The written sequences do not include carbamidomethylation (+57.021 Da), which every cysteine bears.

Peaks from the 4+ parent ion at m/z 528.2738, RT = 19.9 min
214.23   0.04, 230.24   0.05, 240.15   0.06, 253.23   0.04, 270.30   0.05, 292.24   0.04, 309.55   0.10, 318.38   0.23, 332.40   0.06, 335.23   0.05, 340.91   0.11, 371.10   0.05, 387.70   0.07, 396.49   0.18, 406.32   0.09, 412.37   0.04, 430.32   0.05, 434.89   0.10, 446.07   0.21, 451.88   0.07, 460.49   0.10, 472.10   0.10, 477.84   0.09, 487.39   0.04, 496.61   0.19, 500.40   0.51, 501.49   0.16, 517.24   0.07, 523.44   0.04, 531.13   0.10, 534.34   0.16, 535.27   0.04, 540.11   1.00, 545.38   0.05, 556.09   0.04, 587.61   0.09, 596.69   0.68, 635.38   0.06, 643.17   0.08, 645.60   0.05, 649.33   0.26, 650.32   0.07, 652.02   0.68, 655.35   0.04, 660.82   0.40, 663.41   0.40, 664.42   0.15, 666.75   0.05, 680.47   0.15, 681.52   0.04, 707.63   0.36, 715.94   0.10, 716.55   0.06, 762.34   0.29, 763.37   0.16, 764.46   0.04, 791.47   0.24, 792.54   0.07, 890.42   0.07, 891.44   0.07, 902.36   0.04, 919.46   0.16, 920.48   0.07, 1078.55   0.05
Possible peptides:
#1 LRTEYQQLSTKLDQACR (almost certain)
PTMs: only the fixed ones; Theoretical neutral mass: 2109.0637 Da; Matched intensity: 64%; Bond coverage: 13 of 16; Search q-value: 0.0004; From protein: Aggrecan core protein (CELE_T23E7.2, H2KZS2); Position in protein: 892-908; Order not fixed by the main ion series: L1-R2, T3-E4, C16-R17
Fragment matches:
b_2-NH3+ 253.23
b_2+ 270.30
b_5++ 332.40
y_2+ 335.23
b_6++ 396.49
y_3+ 406.32
y_7++ 446.07
b_7++ 460.49
y_8++ 496.61
b_4+ 500.40
b_4+ iso1 501.49
y_4+ 534.34
y_4+ iso1 535.27
y_9++ 540.11
y_10++ 596.69
a_5+ 635.38
y_5+ 649.33
y_5+ iso1 650.32
y_11++ 660.82
b_5+ 663.41
b_5+ iso1 664.42
y_6+ 762.34
y_6+ iso1 763.37
b_6+ 791.47
b_6+ iso1 792.54
y_7+ 890.42
b_7+ 919.46
b_7+ iso1 920.48
y_9+ 1078.55

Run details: This one is from Caenorhabditis elegans. Recorded for this sample: strain: N2; genotype: wild type; material: whole worms; time: young adult; extract: amyloid enrichment (water-recovered, NaCl-precipitated insoluble fraction). Digestion of the proteins employed trypsin. Measured on Orbitrap Fusion Lumos (HCD). Fragments were measured at unit resolution, so match them within 0.5 m/z.